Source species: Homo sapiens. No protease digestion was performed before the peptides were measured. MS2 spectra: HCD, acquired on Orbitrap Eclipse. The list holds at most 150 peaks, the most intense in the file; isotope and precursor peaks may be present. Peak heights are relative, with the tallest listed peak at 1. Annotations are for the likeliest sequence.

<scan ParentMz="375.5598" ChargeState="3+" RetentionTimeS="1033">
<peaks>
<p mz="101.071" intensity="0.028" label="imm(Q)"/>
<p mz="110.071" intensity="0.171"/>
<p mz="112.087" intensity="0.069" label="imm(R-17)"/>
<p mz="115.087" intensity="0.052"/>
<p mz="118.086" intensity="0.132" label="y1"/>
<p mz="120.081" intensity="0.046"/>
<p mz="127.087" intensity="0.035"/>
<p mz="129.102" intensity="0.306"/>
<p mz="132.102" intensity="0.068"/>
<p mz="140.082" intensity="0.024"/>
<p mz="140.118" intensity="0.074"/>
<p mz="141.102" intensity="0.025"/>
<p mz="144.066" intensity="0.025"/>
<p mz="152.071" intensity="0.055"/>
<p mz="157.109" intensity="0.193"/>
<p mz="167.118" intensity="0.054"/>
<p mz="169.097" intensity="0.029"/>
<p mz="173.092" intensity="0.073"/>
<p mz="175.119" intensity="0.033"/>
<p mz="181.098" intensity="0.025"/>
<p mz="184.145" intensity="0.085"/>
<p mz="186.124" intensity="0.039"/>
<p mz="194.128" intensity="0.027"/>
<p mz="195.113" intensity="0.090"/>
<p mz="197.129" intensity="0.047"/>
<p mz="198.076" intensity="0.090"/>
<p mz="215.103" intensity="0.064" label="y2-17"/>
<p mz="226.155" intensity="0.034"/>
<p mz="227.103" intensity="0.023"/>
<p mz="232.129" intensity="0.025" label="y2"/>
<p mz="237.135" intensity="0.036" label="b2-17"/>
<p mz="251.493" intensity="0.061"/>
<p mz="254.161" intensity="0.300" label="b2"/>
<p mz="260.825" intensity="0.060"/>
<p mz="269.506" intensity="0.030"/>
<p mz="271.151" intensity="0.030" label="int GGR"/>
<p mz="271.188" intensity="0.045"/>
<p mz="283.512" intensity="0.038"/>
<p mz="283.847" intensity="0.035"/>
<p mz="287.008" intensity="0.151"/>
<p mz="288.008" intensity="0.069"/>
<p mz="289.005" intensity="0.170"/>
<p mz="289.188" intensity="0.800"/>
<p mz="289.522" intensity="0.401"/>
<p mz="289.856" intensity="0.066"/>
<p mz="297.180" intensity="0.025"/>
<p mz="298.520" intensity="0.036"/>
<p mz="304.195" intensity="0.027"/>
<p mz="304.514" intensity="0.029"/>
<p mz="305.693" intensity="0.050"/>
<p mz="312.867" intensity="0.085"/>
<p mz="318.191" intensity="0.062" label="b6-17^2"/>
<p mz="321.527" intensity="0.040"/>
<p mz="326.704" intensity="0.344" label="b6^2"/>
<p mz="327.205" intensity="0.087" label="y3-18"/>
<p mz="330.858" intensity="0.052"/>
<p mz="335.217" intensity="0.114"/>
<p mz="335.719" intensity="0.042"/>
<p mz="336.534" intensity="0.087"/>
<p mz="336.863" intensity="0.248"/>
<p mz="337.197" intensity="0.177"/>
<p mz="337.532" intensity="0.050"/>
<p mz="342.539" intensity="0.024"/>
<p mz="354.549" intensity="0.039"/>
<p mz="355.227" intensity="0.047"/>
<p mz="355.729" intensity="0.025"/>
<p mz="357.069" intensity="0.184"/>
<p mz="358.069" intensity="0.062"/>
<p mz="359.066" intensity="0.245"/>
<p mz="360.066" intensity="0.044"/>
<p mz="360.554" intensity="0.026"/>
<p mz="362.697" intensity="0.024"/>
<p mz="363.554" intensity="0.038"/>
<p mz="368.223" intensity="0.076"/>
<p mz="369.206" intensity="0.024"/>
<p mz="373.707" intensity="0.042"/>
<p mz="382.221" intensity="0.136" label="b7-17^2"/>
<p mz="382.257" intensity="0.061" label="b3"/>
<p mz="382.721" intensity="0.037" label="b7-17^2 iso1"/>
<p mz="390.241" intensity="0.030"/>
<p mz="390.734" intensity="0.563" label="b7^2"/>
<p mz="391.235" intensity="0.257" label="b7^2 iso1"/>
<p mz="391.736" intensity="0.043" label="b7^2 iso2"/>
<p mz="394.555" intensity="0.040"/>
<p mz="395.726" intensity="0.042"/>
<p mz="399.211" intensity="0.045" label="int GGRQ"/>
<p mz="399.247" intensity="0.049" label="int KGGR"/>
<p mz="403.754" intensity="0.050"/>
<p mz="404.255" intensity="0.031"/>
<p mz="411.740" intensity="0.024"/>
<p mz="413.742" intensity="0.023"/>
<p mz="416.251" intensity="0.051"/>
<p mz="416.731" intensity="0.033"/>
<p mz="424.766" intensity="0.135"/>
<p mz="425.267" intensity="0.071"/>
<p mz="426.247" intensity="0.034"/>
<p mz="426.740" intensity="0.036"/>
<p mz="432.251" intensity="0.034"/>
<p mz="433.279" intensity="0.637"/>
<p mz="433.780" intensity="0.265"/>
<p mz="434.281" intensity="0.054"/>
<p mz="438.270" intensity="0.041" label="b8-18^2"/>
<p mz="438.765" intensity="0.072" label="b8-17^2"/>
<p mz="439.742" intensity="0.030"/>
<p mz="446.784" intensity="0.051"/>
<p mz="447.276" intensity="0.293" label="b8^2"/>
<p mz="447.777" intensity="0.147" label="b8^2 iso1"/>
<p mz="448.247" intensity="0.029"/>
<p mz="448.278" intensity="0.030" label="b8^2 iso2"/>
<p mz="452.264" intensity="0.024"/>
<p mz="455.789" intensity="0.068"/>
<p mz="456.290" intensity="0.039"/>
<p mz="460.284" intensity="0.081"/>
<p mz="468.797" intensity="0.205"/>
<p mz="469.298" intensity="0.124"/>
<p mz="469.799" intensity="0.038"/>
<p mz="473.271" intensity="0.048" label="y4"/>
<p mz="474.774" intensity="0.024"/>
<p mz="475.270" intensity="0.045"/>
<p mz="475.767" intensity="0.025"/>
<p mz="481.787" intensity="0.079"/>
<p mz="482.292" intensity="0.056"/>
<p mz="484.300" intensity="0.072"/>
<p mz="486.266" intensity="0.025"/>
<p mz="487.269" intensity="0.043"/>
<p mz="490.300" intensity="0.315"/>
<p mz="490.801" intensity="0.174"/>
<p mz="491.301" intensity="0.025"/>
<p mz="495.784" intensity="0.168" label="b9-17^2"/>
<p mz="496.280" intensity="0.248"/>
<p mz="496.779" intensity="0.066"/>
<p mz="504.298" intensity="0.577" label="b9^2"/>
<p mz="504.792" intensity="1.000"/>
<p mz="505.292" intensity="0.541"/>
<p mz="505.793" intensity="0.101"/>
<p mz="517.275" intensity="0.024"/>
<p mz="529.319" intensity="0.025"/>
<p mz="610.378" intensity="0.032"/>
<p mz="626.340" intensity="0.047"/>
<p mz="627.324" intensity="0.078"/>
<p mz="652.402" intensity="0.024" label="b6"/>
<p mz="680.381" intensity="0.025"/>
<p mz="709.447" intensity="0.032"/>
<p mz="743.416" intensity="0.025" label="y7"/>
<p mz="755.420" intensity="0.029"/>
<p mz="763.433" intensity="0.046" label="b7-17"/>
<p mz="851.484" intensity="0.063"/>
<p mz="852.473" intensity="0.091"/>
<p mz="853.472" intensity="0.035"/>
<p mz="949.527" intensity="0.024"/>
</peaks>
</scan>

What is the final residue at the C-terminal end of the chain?
Valine [V].

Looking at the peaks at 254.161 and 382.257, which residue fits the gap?
The spacing comes out at 128.096. That corresponds to lysine (K), residue mass 128.095.

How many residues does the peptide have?
10 residues in total.

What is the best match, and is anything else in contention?
RPKGGRQINV
Chance of being right: 0.99

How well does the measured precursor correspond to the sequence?
The deviation from the calculated m/z of 375.5598 is +0.1 ppm.